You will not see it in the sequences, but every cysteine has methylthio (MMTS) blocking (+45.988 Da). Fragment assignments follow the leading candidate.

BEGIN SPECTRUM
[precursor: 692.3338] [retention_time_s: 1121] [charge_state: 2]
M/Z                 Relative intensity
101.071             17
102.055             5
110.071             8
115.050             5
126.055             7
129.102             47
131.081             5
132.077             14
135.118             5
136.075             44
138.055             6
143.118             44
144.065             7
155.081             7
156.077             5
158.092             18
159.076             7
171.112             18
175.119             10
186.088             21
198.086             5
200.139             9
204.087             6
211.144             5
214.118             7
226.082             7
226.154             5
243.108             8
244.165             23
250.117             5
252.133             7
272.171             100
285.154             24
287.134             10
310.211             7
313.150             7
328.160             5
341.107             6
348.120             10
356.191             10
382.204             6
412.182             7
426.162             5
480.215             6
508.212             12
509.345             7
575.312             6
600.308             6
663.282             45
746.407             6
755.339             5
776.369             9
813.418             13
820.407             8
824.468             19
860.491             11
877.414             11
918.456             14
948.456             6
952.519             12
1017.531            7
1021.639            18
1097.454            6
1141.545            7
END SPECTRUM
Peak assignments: y1 +R 175.119, y2 +P 272.171, y5 +VND 600.308, y7 +NV 813.418, b2 +NQ 243.108, y1-NH3 158.092, b2-NH3 226.082, b3-NH3 341.107, int(NVN) 328.160, Q immonium 101.071
Top hit: NQDNVNVVNDPR (90%)
Modifications: none | Chemical formula: C55H90N20O22 | Calculated mass: 1382.6539 Da | Matched intensity: 23% | From protein: Muscle M-line assembly protein unc-89-like (LOC103518675, A0A1S4EMH7) | Residues: 120-131 | Species: Diaphorina citri | Observed mass: 1382.653 Da | Residues whose order the peaks leave open: N1-Q2, D3-V5, N6-V7, V8-D10

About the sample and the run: Derived from Diaphorina citri. Proteins were proteolysed with trypsin. Data acquired on Q Exactive.